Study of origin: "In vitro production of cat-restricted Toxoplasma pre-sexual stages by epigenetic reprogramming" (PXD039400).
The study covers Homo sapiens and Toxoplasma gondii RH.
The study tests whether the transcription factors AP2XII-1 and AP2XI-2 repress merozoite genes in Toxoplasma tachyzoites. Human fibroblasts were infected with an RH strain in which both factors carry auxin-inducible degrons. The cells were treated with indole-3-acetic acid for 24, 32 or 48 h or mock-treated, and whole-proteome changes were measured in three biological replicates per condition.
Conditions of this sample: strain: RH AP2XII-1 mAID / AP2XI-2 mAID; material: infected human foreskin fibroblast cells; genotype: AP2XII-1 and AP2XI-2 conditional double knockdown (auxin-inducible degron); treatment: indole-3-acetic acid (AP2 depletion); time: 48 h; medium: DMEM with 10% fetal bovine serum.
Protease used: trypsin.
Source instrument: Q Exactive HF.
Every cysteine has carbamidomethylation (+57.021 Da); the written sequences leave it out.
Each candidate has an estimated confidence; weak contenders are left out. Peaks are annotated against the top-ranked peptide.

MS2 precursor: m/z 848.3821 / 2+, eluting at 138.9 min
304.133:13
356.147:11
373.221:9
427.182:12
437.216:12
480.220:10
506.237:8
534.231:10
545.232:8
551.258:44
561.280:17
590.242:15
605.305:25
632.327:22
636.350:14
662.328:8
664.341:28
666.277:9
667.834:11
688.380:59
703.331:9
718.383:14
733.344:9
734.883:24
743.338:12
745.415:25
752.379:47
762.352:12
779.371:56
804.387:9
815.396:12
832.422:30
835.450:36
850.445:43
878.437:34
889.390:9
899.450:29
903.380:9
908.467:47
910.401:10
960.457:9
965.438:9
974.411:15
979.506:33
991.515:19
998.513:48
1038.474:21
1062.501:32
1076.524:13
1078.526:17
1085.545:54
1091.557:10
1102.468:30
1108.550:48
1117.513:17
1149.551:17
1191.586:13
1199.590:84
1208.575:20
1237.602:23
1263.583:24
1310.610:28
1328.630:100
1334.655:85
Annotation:
304.133: b3
688.380: y6-CH4SO
752.379: y6
835.450: y7-CH4SO
899.450: y7
998.513: y8-CH4SO
1062.501: y8
1085.545: y9-CH4SO
1149.551: y9
1199.590: y10-CH4SO
1263.583: y10
1328.630: y11-CH4SO
Leading candidate: M(ox)GVENSYFPM(ox)FVSR, probability 90%
Modified residues: oxidation on M1 and oxidation on M10
Mass error: +3.8 ppm
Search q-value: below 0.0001
Measured neutral mass: 1694.750 Da